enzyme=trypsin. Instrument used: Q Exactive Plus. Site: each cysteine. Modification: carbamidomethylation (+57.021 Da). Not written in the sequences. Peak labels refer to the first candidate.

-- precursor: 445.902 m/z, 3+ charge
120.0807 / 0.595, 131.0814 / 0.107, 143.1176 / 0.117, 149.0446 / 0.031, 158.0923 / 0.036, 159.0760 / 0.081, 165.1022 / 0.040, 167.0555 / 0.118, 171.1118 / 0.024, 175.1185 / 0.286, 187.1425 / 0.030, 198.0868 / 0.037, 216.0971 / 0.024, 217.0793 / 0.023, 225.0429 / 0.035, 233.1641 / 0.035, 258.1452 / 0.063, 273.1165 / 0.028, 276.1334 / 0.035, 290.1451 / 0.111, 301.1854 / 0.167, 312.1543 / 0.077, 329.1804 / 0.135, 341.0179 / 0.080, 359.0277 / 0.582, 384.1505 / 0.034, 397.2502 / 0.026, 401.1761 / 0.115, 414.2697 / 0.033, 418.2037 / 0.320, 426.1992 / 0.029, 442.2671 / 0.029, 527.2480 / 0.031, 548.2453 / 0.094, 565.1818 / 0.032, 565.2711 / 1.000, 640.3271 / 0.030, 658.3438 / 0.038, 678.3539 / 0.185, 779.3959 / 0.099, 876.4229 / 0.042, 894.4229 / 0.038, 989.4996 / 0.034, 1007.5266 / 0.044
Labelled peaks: y1 at 175.1185, y2 at 290.1451, y3 at 418.2037, y4 at 565.2711, y5 at 678.3539, y6 at 779.3959, y7 at 894.4229, b2 at 159.0760, b3 at 216.0971, b4 at 329.1804, b5 at 442.2671, b7 at 658.3438, y1-NH3 at 158.0923, y2-NH3 at 273.1165, y3-NH3 at 401.1761, y4-NH3 at 548.2453, y7-H2O at 876.4229, y8-H2O at 989.4996, b3-H2O at 198.0868, b7-H2O at 640.3271, a2 at 131.0814, a4 at 301.1854, a5 at 414.2697, internal-GI-CO at 143.1176, internal-GI at 171.1118, internal-DT at 217.0793, internal-SGI at 258.1452, internal-FQ at 276.1334, Imm-F at 120.0807
Ranking:
  ASGIIDTLFQDR	99%
PTMs: none; Calculated mass: 1334.6830 Da; Explained intensity: 76%; Backbone bonds with an ion: 10 of 11; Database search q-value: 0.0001; Observed mass: 1334.684 Da; Order not shown by the fragments: A1-S2